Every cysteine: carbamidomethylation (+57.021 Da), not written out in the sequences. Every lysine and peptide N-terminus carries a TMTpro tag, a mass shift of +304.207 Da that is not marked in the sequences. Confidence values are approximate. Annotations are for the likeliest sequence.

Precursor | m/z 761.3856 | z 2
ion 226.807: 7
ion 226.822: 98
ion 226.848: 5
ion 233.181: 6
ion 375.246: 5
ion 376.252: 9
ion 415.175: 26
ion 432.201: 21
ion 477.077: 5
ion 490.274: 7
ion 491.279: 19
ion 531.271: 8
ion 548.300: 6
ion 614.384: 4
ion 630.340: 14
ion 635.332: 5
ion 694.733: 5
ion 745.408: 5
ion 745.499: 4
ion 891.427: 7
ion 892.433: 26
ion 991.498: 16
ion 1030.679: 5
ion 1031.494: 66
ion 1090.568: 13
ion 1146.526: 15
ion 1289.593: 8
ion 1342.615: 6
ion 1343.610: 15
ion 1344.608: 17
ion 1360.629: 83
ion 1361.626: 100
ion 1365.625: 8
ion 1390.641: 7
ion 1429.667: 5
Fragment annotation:
y3	432.20
y4	531.27
y5	630.34
y9	1031.49
y10	1146.53
b1	376.25
b2	491.28
b3	548.30
b4	635.33
b6	892.43
b7	991.50
b8	1090.57
y3-NH3	415.18
Peptide call: ADGSQEVVPCR (confidence 0.99)
Precursor error: -0.7 ppm
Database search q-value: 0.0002
Precursor neutral mass: 1520.757 Da
Residues the ladder does not order: Q5-E6, P9-R11

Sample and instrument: The enzyme used for digestion was trypsin. Instrument for these spectra: Orbitrap Fusion Lumos.